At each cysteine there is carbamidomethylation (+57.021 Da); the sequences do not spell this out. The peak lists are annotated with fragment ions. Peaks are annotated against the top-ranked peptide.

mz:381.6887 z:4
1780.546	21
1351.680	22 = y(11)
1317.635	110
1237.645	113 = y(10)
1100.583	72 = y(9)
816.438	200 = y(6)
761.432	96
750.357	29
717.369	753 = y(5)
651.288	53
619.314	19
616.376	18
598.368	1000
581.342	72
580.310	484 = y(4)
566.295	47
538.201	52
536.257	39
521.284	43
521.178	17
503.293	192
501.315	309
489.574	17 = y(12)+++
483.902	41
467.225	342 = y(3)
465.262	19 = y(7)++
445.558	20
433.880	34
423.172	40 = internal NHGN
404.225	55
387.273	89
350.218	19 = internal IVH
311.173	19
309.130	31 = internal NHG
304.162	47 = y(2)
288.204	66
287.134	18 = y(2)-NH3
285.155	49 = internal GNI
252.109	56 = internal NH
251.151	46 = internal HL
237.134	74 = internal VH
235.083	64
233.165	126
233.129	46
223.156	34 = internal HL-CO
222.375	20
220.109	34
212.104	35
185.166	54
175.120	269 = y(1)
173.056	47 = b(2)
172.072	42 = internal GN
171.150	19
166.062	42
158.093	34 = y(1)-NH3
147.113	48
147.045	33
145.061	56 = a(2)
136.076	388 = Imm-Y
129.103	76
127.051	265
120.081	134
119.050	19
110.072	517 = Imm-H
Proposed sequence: GDNHGNIVHLYER
Match probability: 99%
Close rivals: n/a
Mods: none; Elemental formula: C65H98N22O21; Bond coverage: 11 of 12; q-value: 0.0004; Protein match: Pyruvate carboxylase (SMACR_05967, A0A8S8ZUM7); Species: Sordaria macrospora; Cleavage: one end was not made by the enzyme; Order not fixed by the main ion series: G5-N6

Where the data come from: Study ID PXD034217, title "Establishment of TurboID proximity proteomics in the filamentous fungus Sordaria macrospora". Sampled organism(s): Sordaria macrospora. The sample: material: mycelium; medium: Sordaria Westergaard's medium with 50 nM biotin and 40 mg/L arginine; time: 4 days growth; treatment: biotin boost 10 µM, 30 min; extract: biotin affinity purification (Strep-Tactin). Proteins were digested with trypsin. Instrument for these spectra: Q Exactive HF. Fragment peaks have been charge-reduced to 1+ wherever their charge could be determined.